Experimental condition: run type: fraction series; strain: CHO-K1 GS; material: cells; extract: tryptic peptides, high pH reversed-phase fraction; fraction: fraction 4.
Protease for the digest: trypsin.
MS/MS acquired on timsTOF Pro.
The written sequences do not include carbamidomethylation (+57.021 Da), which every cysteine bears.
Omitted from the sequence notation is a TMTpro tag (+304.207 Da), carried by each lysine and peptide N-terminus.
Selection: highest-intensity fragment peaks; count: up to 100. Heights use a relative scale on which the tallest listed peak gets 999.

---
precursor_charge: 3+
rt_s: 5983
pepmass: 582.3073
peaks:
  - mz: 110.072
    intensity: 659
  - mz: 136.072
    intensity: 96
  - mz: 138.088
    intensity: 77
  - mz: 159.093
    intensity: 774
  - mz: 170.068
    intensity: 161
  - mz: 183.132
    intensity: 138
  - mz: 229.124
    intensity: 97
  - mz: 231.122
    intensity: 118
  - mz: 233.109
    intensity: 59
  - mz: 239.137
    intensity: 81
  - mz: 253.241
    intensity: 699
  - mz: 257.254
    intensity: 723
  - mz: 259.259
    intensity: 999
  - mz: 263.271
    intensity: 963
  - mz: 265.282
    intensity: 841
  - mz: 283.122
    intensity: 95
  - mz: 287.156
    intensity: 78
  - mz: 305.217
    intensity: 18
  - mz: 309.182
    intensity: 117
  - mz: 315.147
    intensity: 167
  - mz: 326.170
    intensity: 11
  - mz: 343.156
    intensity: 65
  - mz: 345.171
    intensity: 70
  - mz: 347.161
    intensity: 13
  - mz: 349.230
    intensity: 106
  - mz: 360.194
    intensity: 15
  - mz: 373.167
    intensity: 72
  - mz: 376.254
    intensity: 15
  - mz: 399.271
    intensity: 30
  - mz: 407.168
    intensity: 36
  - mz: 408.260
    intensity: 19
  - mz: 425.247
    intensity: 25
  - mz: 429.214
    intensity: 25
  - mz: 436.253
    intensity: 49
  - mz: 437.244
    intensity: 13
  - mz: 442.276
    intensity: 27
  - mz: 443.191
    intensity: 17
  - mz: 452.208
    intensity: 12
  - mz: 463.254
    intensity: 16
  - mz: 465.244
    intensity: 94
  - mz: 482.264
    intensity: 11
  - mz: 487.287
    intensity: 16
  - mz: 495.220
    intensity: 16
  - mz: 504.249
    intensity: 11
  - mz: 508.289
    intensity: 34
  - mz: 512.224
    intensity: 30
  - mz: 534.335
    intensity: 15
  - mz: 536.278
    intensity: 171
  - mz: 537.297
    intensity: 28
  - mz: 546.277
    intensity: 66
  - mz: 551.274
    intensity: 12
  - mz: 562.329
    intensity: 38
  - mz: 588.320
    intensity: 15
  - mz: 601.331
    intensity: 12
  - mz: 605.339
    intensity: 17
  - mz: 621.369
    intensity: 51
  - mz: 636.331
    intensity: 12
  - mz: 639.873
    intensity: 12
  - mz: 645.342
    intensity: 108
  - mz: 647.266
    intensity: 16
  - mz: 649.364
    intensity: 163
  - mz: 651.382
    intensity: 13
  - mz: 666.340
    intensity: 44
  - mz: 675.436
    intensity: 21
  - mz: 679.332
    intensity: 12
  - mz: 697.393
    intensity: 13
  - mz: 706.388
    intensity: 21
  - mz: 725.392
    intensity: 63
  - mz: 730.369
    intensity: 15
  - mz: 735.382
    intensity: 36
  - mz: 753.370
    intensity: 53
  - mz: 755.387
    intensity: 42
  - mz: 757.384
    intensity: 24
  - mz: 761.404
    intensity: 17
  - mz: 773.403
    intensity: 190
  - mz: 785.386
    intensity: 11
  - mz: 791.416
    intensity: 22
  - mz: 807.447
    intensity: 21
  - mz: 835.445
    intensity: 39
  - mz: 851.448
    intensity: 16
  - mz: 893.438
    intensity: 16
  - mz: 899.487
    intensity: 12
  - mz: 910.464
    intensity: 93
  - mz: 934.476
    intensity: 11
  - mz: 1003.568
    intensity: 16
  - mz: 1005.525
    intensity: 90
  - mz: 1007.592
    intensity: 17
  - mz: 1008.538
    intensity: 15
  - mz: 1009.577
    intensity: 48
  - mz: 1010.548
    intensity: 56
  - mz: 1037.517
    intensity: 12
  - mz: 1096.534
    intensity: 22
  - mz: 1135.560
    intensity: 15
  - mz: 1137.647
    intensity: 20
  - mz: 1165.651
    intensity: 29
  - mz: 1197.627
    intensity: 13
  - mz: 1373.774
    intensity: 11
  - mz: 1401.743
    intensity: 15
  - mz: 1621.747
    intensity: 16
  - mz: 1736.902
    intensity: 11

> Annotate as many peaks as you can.
360.194 (y3) | 546.277 (y4) | 645.342 (y5) | 773.403 (y6) | 910.464 (y7) | 1096.534 (y8) | 465.244 (b1) | 536.278 (b2) | 649.364 (b3) | 835.445 (b4) | 757.384 (b9^2+) | 893.438 (y7-NH3) | 437.244 (a1) | 508.289 (a2) | 621.369 (a3) | 807.447 (a4) | 551.274 (int. WHQV) | 110.072 (immonium H) | 159.093 (immonium W)

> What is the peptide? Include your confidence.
{"CALWHQVWQGR": 0.99}

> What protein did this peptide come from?
Speckle targeted PIP5K1A-regulated poly(A) polymerase (Tut1, G3I070), residues 754 to 764.

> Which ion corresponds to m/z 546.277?
Peak m/z 546.277 -> y4: the last 4 residues (WQGR), charge 1+.

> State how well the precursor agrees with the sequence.
The error is +2.8 ppm, given a calculated m/z of 582.3057.

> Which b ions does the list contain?
b1, b2, b3, b4 and b9.